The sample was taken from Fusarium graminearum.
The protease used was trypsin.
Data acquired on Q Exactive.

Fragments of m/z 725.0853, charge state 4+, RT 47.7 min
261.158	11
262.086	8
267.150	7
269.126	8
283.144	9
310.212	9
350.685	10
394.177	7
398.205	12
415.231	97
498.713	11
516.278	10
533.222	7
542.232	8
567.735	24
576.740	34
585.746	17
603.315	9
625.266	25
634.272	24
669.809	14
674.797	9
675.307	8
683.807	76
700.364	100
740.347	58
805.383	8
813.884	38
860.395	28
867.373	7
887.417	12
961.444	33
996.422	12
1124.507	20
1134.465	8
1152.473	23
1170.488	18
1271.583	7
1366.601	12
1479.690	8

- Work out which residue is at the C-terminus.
  K (lysine).

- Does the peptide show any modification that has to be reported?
  Yes, this peptide has carbamidomethylation on C19.

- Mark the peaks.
  y2 at 261.158 | y4 at 415.231 | y5 at 516.278 | y6 at 603.315 | y7 at 700.364 | y7^2 at 350.685 | y8 at 860.395 | y9 at 961.444 | y10 at 1124.507 | y11 at 1271.583 | b8 at 867.373 | b9 at 996.422 | b9^2 at 498.713 | b10^2 at 542.232 | b11 at 1170.488 | b11^2 at 585.746 | b12^2 at 634.272 | b13 at 1366.601 | b13^2 at 683.807 | b14 at 1479.690 | b14^2 at 740.347 | b15^2 at 813.884 | b16^2 at 887.417 | y4-NH3 at 398.205 | b10-H2O^2 at 533.222 | b11-H2O at 1152.473 | b11-H2O^2 at 576.740 | b12-H2O^2 at 625.266 | b13-H2O^2 at 674.797 | internal TC(+57.02) at 262.086 | internal PGN at 269.126 | internal PVL at 310.212

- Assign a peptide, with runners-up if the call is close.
  FTHTHDGAESSPVLFFYTC(+57.02)PSTPGNK (0.99)

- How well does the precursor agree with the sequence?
  Using the theoretical m/z of 725.0854, one obtains an error of -0.2 ppm.

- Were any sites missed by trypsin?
  No site was missed.

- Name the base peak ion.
  m/z: 700.364 | Ion: y7 | Description: the last 7 residues (PSTPGNK), charge 1+

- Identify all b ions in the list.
  b8, b9, b10, b11, b12, b13, b14, b15 and b16.